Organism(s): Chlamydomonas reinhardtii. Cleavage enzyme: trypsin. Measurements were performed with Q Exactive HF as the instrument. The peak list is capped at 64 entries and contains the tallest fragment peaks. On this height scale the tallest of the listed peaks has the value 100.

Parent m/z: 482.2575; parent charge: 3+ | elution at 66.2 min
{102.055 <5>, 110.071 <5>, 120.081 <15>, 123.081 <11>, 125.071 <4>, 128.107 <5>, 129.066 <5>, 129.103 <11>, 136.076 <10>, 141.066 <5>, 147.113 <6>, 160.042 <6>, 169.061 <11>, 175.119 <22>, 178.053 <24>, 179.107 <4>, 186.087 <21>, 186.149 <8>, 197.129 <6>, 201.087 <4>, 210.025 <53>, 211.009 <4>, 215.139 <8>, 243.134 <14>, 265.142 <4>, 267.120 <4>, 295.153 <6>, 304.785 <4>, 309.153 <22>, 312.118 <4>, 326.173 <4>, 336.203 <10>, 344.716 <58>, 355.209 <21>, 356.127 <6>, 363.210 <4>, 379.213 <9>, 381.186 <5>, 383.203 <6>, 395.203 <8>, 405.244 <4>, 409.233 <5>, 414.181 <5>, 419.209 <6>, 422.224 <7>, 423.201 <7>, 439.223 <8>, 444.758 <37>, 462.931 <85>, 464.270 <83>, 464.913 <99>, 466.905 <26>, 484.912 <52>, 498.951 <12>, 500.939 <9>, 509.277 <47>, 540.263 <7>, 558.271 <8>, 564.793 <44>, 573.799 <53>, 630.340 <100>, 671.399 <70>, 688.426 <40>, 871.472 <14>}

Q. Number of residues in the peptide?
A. It has 12 residues.

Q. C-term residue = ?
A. Arginine, symbol R.

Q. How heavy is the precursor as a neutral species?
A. 1443.751 Da, obtained as 3 × (m/z − 1.00728).

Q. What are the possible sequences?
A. GQLEEAEPLFRR, probability 0.99

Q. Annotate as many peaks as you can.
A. 175.119 (y1), 688.426 (y5), 344.716 (y5²⁺), 444.758 (y7²⁺), 509.277 (y8²⁺), 573.799 (y9²⁺), 630.340 (y10²⁺), 186.087 (b2), 671.399 (y5-NH3), 336.203 (y5-NH3²⁺), 871.472 (y7-NH3), 564.793 (y9-H2O²⁺), 169.061 (b2-NH3), 201.087 (int. EA), 215.139 (int. LE-CO), 243.134 (int. LE), 102.055 (imm E), 120.081 (imm F)

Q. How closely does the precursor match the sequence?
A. Expected m/z 482.2563; deviation +2.5 ppm.

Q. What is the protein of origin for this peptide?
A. Uncharacterized protein (CHLRE_12g495250v5, A0A2K3D212), residues 604 to 615.

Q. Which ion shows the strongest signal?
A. At m/z 630.340: y10²⁺, corresponding to the last 10 residues (LEEAEPLFRR), charge 2+.

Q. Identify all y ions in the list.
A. y1, y5, y7, y8, y9 and y10.